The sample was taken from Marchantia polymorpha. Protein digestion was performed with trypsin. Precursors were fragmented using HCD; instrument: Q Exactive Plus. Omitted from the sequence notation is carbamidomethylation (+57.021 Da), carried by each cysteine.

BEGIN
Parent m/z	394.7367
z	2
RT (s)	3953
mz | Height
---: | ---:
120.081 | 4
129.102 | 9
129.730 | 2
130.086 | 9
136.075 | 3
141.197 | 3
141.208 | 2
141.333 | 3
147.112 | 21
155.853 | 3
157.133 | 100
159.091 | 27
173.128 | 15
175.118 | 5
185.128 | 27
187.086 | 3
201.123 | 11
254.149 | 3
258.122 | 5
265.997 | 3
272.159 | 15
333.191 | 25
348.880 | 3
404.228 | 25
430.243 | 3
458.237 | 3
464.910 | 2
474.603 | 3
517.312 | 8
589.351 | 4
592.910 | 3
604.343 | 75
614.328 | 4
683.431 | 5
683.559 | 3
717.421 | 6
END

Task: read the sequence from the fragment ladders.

Precursor m/z 394.7367 at 2+ works out to 787.459 Da neutral mass.

y ions in order from the C-terminus, measured from water plus a proton (19.018):
y1 147.112: +128.094 = K
y2 333.191: +186.079 = W
y3 404.228: +71.037 = A
y4 517.312: +113.084 = L/I
y5 604.343: +87.031 = S
y6 717.421: +113.078 = L/I
Subtract the last y ion from the whole peptide (MH+): 71.05 = A

b ions, from the N-terminus, starting at a proton (1.007):
b2 185.128: +184.121 = a gap consistent with A + L/I
b3 272.159: +87.031 = S

Calculated mass 787.459 Da; matched peptide ALSLAWK. These steps cannot tell L from I.

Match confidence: 99%
Peak labels: 129.102 y_1-H2O, 130.086 y_1-NH3, 147.112 y_1, 157.133 a_2, 159.091 imm W, 173.128 int LS-CO, 185.128 b_2, 201.123 int LS, 254.149 b_3-H2O, 258.122 int AW, 272.159 b_3, 333.191 y_2, 404.228 y_3, 458.237 int SLAW, 517.312 y_4, 604.343 y_5, 717.421 y_6